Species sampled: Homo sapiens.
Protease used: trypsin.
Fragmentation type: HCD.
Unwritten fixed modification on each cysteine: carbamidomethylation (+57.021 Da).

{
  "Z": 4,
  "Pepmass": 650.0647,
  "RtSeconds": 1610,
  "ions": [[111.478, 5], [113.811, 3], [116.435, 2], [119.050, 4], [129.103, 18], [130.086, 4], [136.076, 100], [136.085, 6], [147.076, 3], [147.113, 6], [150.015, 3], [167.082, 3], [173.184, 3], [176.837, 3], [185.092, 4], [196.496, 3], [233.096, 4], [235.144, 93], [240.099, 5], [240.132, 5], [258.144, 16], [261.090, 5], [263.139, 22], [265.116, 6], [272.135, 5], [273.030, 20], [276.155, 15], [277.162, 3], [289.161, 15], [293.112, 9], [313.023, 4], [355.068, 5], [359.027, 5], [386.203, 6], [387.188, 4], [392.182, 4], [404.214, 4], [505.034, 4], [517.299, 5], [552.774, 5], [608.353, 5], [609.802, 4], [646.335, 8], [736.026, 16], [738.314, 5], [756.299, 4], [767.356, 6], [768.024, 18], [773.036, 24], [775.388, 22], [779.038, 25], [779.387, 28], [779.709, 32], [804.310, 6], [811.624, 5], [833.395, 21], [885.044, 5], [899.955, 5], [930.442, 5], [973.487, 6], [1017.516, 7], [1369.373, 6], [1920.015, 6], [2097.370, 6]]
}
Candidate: VYEMEQDKKVENSNKEEIQEK
Confidence: confident
Next best: none in contention
Modifications: none
Chemical formula: C109H177N29O42S
Calculated monoisotopic mass: 2596.2327 Da
Intensity explained: 65%
Cleavages seen: 13 of 20
Fragment annotation: 129.103 y1-H2O, 130.086 y1-NH3, 136.076 imm Y, 147.113 y1, 233.096 int(EM-CO), 235.144 a2, 258.144 y2-H2O, 261.090 int(EM), 263.139 b2, 265.116 int(YE-CO), 276.155 y2, 293.112 int(YE), 386.203 y3-H2O, 387.188 y3-NH3, 392.182 b3, 404.214 y3, 517.299 y4, 552.774 y9++, 609.802 y10++, 646.335 y5, 736.026 y18+++, 775.388 y6, 779.038 y19+++, 779.387 y13-NH3++, 833.395 y20+++, 973.487 y16++, 1017.516 y8